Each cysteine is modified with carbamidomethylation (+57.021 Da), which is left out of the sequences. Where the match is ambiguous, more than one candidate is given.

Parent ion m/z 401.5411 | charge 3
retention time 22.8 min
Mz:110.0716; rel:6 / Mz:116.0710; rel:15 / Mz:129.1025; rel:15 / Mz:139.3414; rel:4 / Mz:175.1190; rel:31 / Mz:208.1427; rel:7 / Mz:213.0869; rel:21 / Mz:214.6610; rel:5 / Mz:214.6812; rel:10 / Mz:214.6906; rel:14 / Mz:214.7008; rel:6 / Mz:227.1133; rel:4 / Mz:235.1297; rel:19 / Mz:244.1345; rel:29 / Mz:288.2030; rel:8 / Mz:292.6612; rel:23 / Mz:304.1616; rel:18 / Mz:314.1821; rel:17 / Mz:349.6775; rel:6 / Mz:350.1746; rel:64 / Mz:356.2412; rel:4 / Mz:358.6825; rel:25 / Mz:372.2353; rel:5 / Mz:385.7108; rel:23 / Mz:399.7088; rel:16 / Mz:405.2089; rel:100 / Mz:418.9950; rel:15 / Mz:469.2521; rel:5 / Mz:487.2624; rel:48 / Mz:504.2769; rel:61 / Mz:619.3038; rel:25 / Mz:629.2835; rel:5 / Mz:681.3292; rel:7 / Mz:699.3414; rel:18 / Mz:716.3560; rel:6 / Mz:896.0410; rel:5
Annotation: 175.1190 y1 +R; 304.1616 y2 +E; 405.2089 y3 +T; 504.2769 y4 +V; 619.3038 y5 +D; 716.3560 y6 +P; 358.6825 y6++; 372.2353 b3 +SRK; 487.2624 b4 +D; 244.1345 b4++; 292.6612 b5++ +P; 699.3414 b6 +D; 350.1746 b6++; 399.7088 b7++ +V; 349.6775 y6-H2O++; 227.1133 b2-NH3; 469.2521 b4-H2O; 235.1297 b4-H2O++; 681.3292 b6-H2O; 213.0869 int DP
First choice: SRKDPDVTER (confidence 0.99)
Modifications: none | Calculated monoisotopic mass: 1201.6051 Da | Mass error: -3.0 ppm | Taxon: Mus musculus | Precursor neutral mass: 1201.601 Da | Residues the ladder does not order: S1-K3

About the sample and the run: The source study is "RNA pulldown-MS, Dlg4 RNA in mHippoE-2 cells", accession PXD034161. The sample comes from Mus musculus. Recorded for this sample: strain: mHippoE-2; material: hippocampal cell line lysate; extract: RNA pulldown, streptavidin-agarose, biotin elution. The peptides come from proteins digested with trypsin. The data come from Q Exactive HF.